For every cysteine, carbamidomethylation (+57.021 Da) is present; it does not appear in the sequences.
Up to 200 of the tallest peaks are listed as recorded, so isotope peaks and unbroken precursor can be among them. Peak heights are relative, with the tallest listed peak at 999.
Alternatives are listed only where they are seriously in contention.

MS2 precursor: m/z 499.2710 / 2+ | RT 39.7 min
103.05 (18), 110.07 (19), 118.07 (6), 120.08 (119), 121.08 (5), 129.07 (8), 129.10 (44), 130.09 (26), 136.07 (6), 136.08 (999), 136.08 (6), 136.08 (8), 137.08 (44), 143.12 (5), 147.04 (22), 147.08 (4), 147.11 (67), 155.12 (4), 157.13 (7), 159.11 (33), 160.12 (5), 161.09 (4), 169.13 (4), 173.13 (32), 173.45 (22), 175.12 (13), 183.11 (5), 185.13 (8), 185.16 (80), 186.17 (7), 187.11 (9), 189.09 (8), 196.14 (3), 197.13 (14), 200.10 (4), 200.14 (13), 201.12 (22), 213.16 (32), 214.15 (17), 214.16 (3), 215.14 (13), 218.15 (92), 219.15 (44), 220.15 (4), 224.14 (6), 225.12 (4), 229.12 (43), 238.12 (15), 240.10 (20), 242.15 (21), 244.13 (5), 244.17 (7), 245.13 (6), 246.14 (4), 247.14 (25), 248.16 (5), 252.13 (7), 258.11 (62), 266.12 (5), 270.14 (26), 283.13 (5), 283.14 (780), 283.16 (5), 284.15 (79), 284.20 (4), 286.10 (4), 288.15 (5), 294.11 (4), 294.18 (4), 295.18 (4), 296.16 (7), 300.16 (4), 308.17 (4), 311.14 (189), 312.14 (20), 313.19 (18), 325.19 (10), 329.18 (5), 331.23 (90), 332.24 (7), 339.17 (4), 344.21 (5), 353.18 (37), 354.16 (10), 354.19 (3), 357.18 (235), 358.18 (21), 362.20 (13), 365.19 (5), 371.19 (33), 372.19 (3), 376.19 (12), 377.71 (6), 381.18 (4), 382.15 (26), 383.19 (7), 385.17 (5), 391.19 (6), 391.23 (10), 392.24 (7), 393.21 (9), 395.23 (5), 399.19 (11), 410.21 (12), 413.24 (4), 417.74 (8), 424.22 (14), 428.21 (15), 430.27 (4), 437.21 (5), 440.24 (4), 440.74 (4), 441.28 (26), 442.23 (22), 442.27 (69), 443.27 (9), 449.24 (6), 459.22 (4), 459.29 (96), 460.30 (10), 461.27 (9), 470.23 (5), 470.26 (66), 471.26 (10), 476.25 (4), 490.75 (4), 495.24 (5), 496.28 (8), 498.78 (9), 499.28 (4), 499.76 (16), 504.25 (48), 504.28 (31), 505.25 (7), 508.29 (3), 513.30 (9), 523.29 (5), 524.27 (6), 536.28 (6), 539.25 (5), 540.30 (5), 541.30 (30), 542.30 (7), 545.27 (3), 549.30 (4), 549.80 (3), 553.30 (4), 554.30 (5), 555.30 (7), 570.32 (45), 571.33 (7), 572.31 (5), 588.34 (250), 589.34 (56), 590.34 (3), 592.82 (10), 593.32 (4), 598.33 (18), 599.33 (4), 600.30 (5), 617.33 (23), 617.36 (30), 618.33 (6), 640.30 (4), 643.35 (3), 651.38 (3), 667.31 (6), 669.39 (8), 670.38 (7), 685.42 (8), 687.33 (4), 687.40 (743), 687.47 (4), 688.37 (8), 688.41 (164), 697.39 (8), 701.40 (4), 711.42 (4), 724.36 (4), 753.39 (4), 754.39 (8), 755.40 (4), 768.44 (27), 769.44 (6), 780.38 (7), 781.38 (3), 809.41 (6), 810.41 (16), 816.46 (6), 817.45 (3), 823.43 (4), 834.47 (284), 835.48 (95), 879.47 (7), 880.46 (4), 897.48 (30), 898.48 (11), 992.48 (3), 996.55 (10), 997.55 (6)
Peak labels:
| m/z | ion |
|---|---|
| 147.11 | y1 +K |
| 218.15 | y2 +A |
| 331.23 | y3 +I |
| 459.29 | y4 +Q |
| 588.34 | y5 +E |
| 687.40 | y6 +V |
| 344.21 | y6^2 |
| 834.47 | y7 +F |
| 417.74 | y7^2 |
| 311.14 | b2 +YF |
| 410.21 | b3 +V |
| 539.25 | b4 +E |
| 667.31 | b5 +Q |
| 129.10 | y1-H2O |
| 130.09 | y1-NH3 |
| 200.14 | y2-H2O |
| 201.12 | y2-NH3 |
| 441.28 | y4-H2O |
| 442.27 | y4-NH3 |
| 570.32 | y5-H2O |
| 669.39 | y6-H2O |
| 670.38 | y6-NH3 |
| 816.46 | y7-H2O |
| 817.45 | y7-NH3 |
| 283.14 | a2 |
| 490.75 | prec-NH3^2 |
| 157.13 | internal-IA-CO |
| 185.13 | internal-IA |
| 214.15 | internal-QI-CO |
| 219.15 | internal-FV-CO |
| 229.12 | internal-VE |
| 240.10 | internal-EQ-H2O |
| 242.15 | internal-QI |
| 247.14 | internal-FV |
| 258.11 | internal-EQ |
| 313.19 | internal-QIA |
| 339.17 | internal-VEQ-H2O |
| 353.18 | internal-EQI-H2O |
| 357.18 | internal-VEQ |
| 371.19 | internal-EQI |
| 376.19 | internal-FVE |
| 442.23 | internal-EQIA |
| 470.26 | internal-VEQI |
| 504.25 | internal-FVEQ |
| 120.08 | imm F |
| 136.08 | imm Y |
| 121.08 | imm F 13C |
| 137.08 | imm Y 13C |
| 220.15 | internal-FV-CO 13C |
| 284.15 | a2 13C |
| 312.14 | b2 13C |
| 332.24 | y3 13C |
| 354.19 | internal-EQI-H2O 13C |
| 358.18 | internal-VEQ 13C |
| 372.19 | internal-EQI 13C |
| 443.27 | y4-NH3 13C |
| 460.30 | y4 13C |
| 471.26 | internal-VEQI 13C |
| 505.25 | internal-FVEQ 13C |
| 571.33 | y5-H2O 13C |
| 589.34 | y5 13C |
| 590.34 | y5 13C2 |
| 688.41 | y6 13C |
| 835.48 | y7 13C |
Proposed sequence: YFVEQIAK
Assignment confidence: 0.99
Modifications: none
Formula: C48H72N10O13
Theoretical neutral mass: 996.5280 Da
Share of listed intensity explained: 81%
Cleavages seen: 7 of 7
Observed mass: 996.527 Da
Order taken from the database: none
Likely also present: VIVSTVEGLHVNTK (3+), giving b2 213.16, y2 248.16, y3 362.20, y4 461.27, y5 598.33, y6 711.42, y7 768.44, y8 897.48, y9 996.55

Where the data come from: The study covers Sulfurospirillum multivorans and Sulfurospirillum cavolei NBRC 109482. The sample: material: cells; extract: crude extract, short SDS gel cleanup. Proteins were cut into peptides with trypsin. Tandem mass spectra were obtained on Orbitrap Fusion by means of HCD fragmentation.